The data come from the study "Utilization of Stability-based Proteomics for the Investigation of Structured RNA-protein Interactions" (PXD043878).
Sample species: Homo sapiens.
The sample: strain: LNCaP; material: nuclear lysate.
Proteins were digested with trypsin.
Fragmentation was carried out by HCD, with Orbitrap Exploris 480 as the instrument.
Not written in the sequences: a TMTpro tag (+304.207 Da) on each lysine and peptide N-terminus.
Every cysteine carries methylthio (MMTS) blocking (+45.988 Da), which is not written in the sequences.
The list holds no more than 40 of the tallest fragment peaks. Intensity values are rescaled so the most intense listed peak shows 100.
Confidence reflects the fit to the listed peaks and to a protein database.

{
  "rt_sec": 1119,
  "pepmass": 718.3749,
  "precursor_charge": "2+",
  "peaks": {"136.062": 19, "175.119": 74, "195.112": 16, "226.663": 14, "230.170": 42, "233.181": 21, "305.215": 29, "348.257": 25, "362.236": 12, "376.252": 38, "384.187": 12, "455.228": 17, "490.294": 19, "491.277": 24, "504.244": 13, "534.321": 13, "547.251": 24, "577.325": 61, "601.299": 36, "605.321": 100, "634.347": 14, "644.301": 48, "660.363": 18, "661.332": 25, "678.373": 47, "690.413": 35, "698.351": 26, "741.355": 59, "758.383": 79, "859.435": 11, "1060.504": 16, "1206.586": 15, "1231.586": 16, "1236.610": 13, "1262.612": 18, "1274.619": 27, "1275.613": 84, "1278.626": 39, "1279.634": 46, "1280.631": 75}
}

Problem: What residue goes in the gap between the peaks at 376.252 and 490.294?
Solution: The residue mass of asparagine (N) is 114.043, which matches the gap of 114.042.

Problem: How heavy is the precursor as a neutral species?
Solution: 1434.735 Da. Working: subtract the proton mass 1.00728 from the m/z, then multiply by 2.

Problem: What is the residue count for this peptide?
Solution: Peptide length = 10 residues.

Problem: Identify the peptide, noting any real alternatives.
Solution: ANSTPPPYER
Reliability: confident, 99%

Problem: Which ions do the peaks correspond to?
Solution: 175.119 y1, 195.112 internal-PP, 305.215 whole tag, 348.257 a1, 376.252 b1, 455.228 internal-PPPY, 490.294 b2, 547.251 y4-17, 577.325 b3, 644.301 y5-17, 660.363 b4-18, 661.332 y5, 678.373 b4, 741.355 y6-17, 758.383 y6, 859.435 y7, 1060.504 y9

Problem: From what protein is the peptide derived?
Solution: RNA-binding protein 14 (RBM14, Q96PK6), residues 569 to 578.

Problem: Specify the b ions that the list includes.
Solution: b1, b2, b3 and b4.

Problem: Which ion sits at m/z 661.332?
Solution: At m/z 661.332 the ion is y5, which denotes the last 5 residues (PPYER), charge 1+.